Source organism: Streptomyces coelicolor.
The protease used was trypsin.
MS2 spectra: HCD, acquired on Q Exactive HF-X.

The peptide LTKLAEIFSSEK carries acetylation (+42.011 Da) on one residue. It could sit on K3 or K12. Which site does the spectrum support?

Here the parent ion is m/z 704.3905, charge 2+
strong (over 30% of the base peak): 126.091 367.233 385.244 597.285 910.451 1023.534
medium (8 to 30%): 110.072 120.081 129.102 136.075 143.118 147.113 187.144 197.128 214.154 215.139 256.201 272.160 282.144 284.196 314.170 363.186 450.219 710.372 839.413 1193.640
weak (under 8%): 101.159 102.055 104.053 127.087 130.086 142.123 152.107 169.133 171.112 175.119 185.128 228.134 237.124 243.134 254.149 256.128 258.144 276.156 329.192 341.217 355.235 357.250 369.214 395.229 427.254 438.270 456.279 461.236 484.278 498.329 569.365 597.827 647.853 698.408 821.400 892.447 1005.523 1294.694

Ion evidence (y5 at 597.285, y8 at 910.451 and y9 at 1023.534) fits K3, not K12. It sits on K3: LTK(+42.01)LAEIFSSEK.

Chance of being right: 99%
Fragment annotation:
y1 147.113
y2 276.156
y3 363.186
y4 450.219
y5 597.285
y6 710.372
y7 839.413
y8 910.451
y9 1023.534
y10 1193.640
y11 1294.694
y11²⁺ 647.853
b2 215.139
b3 385.244
b4 498.329
b5 569.365
b6 698.408
y1-H2O 129.102
y1-NH3 130.086
y2-H2O 258.144
y7-H2O 821.400
y8-H2O 892.447
y9-H2O 1005.523
b2-H2O 197.128
b3-H2O 367.233
a2 187.144
a3 357.250
LA internal 185.128
EI internal 243.134
TK(+42.01)-H2O internal 254.149
K(+42.01)L-CO internal 256.201
TK(+42.01) internal 272.160
K(+42.01)L internal 284.196
LAE internal 314.170
K(+42.01)LA internal 355.235
LAEI internal 427.254
TK(+42.01)LA internal 456.279
AEIF internal 461.236
K(+42.01)LAE internal 484.278
immonium E 102.055
immonium F 120.081
immonium K(ac)-NH3 126.091
immonium K(ac) 143.118